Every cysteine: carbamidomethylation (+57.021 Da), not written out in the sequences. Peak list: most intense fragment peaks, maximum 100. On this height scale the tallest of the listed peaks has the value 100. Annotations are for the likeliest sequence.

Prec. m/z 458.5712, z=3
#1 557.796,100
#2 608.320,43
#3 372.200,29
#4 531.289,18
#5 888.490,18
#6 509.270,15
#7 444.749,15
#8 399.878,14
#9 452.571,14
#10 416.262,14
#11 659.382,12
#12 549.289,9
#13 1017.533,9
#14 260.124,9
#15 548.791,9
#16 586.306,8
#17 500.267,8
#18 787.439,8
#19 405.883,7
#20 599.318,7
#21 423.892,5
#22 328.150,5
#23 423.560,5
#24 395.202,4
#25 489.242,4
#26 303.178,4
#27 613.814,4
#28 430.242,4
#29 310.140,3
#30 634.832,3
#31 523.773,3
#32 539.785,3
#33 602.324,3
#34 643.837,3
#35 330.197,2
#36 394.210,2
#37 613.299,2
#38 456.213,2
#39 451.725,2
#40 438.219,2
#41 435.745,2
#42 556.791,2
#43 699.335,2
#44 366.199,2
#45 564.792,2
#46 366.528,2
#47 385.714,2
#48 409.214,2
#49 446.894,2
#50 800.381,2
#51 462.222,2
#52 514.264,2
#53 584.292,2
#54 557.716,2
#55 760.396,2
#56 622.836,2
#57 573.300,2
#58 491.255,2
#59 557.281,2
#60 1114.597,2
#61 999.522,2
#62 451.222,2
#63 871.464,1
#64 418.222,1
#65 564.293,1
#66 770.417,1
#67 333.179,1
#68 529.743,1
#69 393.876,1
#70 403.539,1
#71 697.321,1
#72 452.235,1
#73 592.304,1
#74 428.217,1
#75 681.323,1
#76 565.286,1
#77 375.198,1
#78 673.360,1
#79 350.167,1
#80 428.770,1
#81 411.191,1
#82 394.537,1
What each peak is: y2+ (303.178); y3+ (416.262); y4+ (531.289); y5+ (659.382); y5++ (330.197); y6+ (787.439); y7+ (888.490); y7++ (444.749); y8+ (1017.533); y8++ (509.270); y9++ (557.796); y9+++ (372.200); y10++ (608.320); y10+++ (405.883); y11++ (643.837); b3+ (260.124); y4-NH3+ (514.264); y6-NH3+ (770.417); y6-NH3++ (385.714); y7-NH3+ (871.464); y7-H2O++ (435.745); y8-H2O+ (999.522); y8-H2O++ (500.267); y9-H2O++ (548.791); y10-H2O++ (599.318); y11-H2O++ (634.832); b7-H2O+ (697.321); prec-H2O+++ (452.571); int. TPE-H2O (310.140); int. TPE (328.150); int. PETQKD (699.335); y9-H2O++ iso1 (549.289)
Candidates, best first:
1) SATPETQKDLQR	0.99
PTMs: none
Theoretical neutral mass: 1372.6947 Da
Explained intensity: 76%
Backbone bonds with an ion: 10 of 11
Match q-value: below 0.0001
Neutral mass: 1372.692 Da
Order not fixed by the main ion series: Q11-R12
Apparently also in the isolation window: KVQEKSAINEAR (3+, m/z 458.26): y3+ (375.198); y4+ (489.242); y5+ (602.324); y6+ (673.360); y7+ (760.396)

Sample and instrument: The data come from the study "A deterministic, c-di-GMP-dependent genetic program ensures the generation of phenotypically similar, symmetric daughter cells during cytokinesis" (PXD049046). Species: Myxococcus xanthus. Enzymatic digestion was performed using trypsin. Fragment spectra were generated by HCD and measured on Orbitrap Exploris 480.